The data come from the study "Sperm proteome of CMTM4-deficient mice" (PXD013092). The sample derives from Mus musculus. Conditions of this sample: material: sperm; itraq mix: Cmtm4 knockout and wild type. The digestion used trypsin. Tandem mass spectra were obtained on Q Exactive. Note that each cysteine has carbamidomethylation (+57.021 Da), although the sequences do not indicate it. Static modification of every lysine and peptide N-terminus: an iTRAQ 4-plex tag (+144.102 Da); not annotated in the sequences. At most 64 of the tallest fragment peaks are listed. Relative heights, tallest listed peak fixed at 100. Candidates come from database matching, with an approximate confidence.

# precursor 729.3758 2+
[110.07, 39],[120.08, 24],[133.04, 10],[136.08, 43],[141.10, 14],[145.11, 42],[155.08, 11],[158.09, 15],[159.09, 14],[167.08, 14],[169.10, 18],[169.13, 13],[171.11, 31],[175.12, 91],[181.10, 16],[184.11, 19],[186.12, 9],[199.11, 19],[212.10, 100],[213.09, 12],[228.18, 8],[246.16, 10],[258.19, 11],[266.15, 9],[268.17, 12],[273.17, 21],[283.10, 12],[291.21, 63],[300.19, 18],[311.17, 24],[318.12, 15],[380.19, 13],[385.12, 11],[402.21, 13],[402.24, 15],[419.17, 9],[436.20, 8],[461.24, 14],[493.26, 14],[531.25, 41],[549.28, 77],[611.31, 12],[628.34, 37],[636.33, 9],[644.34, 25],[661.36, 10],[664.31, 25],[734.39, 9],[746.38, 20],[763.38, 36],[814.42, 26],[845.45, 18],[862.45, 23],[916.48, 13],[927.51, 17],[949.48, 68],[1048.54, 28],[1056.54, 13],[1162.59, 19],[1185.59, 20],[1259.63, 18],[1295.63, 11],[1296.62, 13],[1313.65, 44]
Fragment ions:
ion	m/z
y1 +R	175.12
y5²⁺	266.15
y6 +P	628.34
y7 +W	814.42
y8 +I	927.51
y9 +E	1056.54
y10 +E	1185.59
b1 +Q	273.17
b2 +E	402.21
b3 +E	531.25
b4 +I	644.34
y1-NH3	158.09
y6-NH3	611.31
imm. W	159.09
tag ion	145.11
Putative peptide: QEEIWPALGDR
Conf.: 99%
Chemical formula: C62[13C]3H100N17[15N]O20
Error: -4.2 ppm
Share of listed intensity explained: 27%
Bond coverage: 7 of 10
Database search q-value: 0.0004
Order not fixed by the main ion series: A7-D10